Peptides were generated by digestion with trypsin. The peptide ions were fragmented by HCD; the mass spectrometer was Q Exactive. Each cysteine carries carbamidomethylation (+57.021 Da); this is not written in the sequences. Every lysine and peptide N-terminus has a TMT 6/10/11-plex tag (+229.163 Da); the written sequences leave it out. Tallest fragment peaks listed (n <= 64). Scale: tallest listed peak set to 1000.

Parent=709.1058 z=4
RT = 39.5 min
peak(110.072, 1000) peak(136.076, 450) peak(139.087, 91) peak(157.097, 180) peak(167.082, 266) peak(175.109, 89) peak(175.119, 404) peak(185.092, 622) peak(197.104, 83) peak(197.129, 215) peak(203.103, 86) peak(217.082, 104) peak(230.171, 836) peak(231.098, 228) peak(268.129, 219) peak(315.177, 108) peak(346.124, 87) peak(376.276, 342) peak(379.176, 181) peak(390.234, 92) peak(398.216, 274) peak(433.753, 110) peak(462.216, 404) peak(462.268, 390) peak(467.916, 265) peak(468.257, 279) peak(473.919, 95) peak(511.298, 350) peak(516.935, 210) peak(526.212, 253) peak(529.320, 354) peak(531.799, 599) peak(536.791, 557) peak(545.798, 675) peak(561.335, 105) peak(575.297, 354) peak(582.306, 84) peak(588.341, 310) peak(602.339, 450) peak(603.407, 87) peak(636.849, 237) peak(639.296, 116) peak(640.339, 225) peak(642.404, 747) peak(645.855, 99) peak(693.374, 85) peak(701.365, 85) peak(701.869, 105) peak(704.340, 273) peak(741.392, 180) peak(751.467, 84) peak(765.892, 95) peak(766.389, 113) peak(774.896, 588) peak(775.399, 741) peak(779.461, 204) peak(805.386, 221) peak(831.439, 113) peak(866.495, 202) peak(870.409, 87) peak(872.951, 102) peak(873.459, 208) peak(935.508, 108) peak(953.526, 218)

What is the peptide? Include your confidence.
EGLLHSSHISEELTTTTEIM[Oxidation]M[Oxidation]GR
Reliability: 0.99
Alternatives: -

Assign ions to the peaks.
175.119 is y1 | 379.176 is y3 | 526.212 is y4 | 639.296 is y5 | 529.320 is b3 | 642.404 is b4 | 779.461 is b5 | 390.234 is b5++ | 866.495 is b6 | 433.753 is b6++ | 953.526 is b7 | 545.798 is b8++ | 602.339 is b9++ | 645.855 is b10++ | 473.919 is b11+++ | 774.896 is b12++ | 516.935 is b12+++ | 831.439 is b13++ | 315.177 is y3-CH4SO | 462.216 is y4-CH4SO | 575.297 is y5-CH4SO | 704.340 is y6-CH4SO | 805.386 is y7-CH4SO | 935.508 is b7-H2O | 468.257 is b7-H2O++ | 536.791 is b8-H2O++ | 636.849 is b10-H2O++ | 701.365 is b11-H2O++ | 765.892 is b12-H2O++ | 872.951 is b14-H2O++ | 751.467 is a5 | 175.109 is internal TT-CO | 185.092 is internal TT-H2O | 203.103 is internal TT | 217.082 is internal SE | 231.098 is internal TE | 346.124 is internal SEE | 110.072 is immonium H | 230.171 is whole tag | 701.869 is b11-H2O++ iso1 | 766.389 is b12-H2O++ iso1 | 775.399 is b12++ iso1 | 873.459 is b14-H2O++ iso1

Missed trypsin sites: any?
No missed sites.

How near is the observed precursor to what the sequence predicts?
Using the theoretical m/z of 709.1032, one obtains an error of +3.7 ppm.

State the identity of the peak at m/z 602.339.
m/z 602.339 is labelled b9++, which refers to the first 9 residues (EGLLHSSHI), charge 2+.